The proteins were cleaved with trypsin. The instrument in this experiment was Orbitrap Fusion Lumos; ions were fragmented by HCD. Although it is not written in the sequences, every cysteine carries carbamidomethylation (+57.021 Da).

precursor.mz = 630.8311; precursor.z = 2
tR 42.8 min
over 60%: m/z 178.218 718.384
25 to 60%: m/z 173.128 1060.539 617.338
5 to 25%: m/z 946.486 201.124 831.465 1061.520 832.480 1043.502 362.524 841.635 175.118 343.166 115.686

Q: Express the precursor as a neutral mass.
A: 1259.648 Da, from (m/z − 1.00728) × 2.

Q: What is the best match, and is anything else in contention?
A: {"SLNDITAK(gg)ER": "99%"}

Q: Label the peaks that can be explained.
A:
173.128 → a2+
175.118 → y1+
201.124 → b2+
617.338 → y4+
718.384 → y5+
831.465 → y6+
946.486 → y7+
1043.502 → y8-NH3+
1060.539 → y8+

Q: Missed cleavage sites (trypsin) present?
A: No.

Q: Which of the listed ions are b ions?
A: b2.